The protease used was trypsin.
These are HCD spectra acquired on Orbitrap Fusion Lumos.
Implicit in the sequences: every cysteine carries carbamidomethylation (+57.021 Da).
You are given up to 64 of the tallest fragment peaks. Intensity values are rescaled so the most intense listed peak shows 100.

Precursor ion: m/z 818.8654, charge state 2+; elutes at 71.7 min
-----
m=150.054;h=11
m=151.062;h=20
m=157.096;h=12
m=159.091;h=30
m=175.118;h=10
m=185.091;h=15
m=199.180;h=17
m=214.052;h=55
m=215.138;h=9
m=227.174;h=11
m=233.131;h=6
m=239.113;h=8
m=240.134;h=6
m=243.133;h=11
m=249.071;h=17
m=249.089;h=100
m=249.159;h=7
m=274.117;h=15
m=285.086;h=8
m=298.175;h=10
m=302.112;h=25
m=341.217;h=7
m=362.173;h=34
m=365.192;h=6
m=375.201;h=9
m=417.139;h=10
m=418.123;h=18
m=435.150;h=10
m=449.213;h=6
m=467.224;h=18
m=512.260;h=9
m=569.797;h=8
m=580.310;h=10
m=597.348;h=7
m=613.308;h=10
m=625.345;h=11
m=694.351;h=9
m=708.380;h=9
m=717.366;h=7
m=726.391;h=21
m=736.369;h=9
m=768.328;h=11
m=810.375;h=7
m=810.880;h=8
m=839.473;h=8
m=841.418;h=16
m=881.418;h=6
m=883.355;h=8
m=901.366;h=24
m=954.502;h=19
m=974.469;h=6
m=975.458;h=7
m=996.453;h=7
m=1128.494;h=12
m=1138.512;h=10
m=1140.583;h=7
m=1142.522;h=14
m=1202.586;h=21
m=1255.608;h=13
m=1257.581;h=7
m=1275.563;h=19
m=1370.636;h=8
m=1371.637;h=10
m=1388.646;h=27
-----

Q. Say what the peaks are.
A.
249.071  y2
435.150  y3
901.366  y7
1128.494  y9
1275.563  y10
249.089  b2
362.173  b3
736.369  b6
974.469  b8
1202.586  b10
417.139  y3-H2O
883.355  y7-H2O
185.091  b2-CH4SO
298.175  b3-CH4SO
1371.637  b11-NH3
365.192  internal-NIH
375.201  internal-LFN
467.224  internal-HTLD
512.260  internal-FNIH
159.091  imm W

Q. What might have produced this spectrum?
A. TM(ox)LFNIHTLDWDD - very high